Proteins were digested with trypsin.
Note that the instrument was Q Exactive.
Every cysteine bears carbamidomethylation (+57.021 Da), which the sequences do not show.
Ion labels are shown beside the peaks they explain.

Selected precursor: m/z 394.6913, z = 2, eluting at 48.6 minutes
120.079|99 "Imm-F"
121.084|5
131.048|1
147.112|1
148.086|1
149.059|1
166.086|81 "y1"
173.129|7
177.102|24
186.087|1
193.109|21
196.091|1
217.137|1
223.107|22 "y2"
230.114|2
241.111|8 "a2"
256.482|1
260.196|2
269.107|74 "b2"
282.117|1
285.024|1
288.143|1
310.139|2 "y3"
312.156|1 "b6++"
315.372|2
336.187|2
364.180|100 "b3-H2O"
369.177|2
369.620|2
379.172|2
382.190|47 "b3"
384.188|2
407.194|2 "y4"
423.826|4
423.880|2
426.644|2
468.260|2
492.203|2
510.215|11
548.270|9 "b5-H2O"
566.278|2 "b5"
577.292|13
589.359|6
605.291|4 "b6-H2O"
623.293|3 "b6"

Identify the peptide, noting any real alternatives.
HMLPSGF
Confidence in the match: probable, 95%

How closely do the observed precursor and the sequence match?
Computed m/z 394.6916, giving -0.8 ppm error.

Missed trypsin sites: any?
Missed cleavages: none.

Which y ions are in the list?
y1, y2, y3 and y4.

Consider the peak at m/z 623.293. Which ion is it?
m/z 623.293 represents b6, namely the first 6 residues (HMLPSG), charge 1+.